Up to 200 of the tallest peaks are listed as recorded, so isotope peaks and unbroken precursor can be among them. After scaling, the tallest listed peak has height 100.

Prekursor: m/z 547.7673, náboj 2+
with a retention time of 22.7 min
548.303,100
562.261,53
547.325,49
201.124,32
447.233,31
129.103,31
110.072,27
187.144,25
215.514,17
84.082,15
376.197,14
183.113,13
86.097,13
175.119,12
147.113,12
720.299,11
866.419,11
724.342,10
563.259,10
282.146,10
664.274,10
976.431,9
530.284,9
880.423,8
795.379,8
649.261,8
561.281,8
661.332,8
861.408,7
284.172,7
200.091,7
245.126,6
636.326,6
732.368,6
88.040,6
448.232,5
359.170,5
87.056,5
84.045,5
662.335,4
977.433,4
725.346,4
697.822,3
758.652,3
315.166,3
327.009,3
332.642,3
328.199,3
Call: EVAAYNYHK
ID confidence: 99%
Modifications: none | Chemical formula: C50H71N13O15 | Precursor error: +0.7 ppm | Explained intensity: 33% | Bonds covered: 7 of 8 | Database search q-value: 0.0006 | Organism: Plasmodium falciparum | Order not fixed by the main ion series: E1-V2
Ion assignments: [(201.124, "a2"), (447.233, "y3"), (129.103, "y1-H2O"), (110.072, "imm. H"), (84.082, "imm. K-NH3"), (147.113, "y1"), (866.419, "y7"), (724.342, "y5"), (282.146, "b3-H2O"), (795.379, "y6"), (561.281, "y4"), (284.172, "y2"), (448.232, "y3 M+1"), (87.056, "imm. N"), (84.045, "imm. E-H2O"), (725.346, "y5 M+1")]

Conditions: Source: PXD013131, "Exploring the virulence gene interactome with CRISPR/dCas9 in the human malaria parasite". Taxonomy: Plasmodium falciparum 3D7. Formaldehyde cross-linked ring-stage parasites, nuclear chromatin sonicated, anti-HA immunoprecipitation of dCas9-3HA, on-bead trypsin/LysC digestion, C18 StageTip desalting; nanoLC-MS/MS data-dependent label-free on Q Exactive HF-X. Sample details: strain: 3D7. Proteins were proteolysed with trypsin. The spectra come from Q Exactive HF-X, and fragmentation was by HCD.